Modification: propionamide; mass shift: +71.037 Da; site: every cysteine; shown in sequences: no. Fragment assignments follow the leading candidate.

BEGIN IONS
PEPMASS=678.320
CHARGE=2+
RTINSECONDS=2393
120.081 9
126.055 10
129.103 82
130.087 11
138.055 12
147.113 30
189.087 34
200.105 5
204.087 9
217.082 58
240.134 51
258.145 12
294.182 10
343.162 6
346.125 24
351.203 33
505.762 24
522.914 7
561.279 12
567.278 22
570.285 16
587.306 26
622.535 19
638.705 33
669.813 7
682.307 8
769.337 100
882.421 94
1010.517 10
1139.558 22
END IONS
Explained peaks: 147.113 y1, 294.182 y2, 351.203 y3, 567.278 y5, 682.307 y6, 769.337 y7, 882.421 y8, 1010.517 y9, 505.762 y9²⁺, 1139.558 y10, 570.285 y10²⁺, 217.082 b2, 346.125 b3, 587.306 b5, 129.103 y1-H2O, 130.087 y1-NH3, 561.279 y10-H2O²⁺, 189.087 a2, 669.813 precursor-NH3²⁺, 240.134 int EK-H2O, 258.145 int EK, 120.081 imm F
ID: SEEKISDSEGFK
P(correct): 0.99
PTMs: none; Formula: C57H90N14O24; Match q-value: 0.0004; From protein: Splicing factor, proline- and glutamine-rich (SFPQ, P23246); Position in protein: 268-279; Organism: Homo sapiens; Measured neutral mass: 1354.625 Da; Residues the ladder does not order: S1-E2, S8-E9

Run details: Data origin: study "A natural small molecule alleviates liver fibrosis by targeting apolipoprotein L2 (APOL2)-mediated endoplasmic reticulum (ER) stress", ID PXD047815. Sample from Homo sapiens. Nondenaturing lysis with protease/phosphatase inhibitors; anti-APOL2 immunoprecipitation with Protein A/G magnetic beads (IgG control); elution, 10% SDS-PAGE, in-gel digestion; LC-MS/MS on Q Exactive. The sample: strain: LX-2; material: cell lysate; treatment: TGF-β1. Protease used: trypsin. Instrument = Q Exactive; fragmentation = HCD.